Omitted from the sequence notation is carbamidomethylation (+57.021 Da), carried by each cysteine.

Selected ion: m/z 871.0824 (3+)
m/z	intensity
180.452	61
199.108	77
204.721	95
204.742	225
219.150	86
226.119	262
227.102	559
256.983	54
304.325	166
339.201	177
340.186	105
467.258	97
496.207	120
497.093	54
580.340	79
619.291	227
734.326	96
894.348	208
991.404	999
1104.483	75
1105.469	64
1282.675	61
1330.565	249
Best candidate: FVPQLQLYYEPELPCDSNGWR - 90%
Formula: C120H171N29O35S; Calculated mass: 2610.2213 Da; Mass error: +1.6 ppm; Share of listed intensity explained: 81%; Bond coverage: 6 of 20; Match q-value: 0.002; Source protein: Cytosol aminopeptidase (1281173, Q7PYI2); Position in protein: 183-203; Organism: Anopheles gambiae; Residues whose order the peaks leave open: F1-E10, P11-E12, S17-R21
Fragment matches:
180.452	61	unknown
199.108	77	EP-CO internal
204.721	95	unknown
204.742	225	unknown
219.150	86	a2+
226.119	262	PQ internal
227.102	559	EP internal
256.983	54	unknown
304.325	166	unknown
339.201	177	PQL internal
340.186	105	PEL internal
467.258	97	PQLQ internal
496.207	120	y8++
497.093	54	unknown
580.340	79	PQLQL internal
619.291	227	y5+
734.326	96	y6+
894.348	208	y7+
991.404	999	y8+
1104.483	75	y9+
1105.469	64	unknown
1282.675	61	unknown
1330.565	249	y11+

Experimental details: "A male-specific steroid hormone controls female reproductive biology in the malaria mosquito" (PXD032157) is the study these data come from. The sample is from Anopheles gambiae str. PEST. Recorded for this sample: material: female atrium (lower reproductive tract); treatment: mated to unlabelled male; time: 24 hours post-mating; extract: pellet (insoluble fraction). Protease used: trypsin. Which instrument and fragmentation? Q Exactive HF and HCD.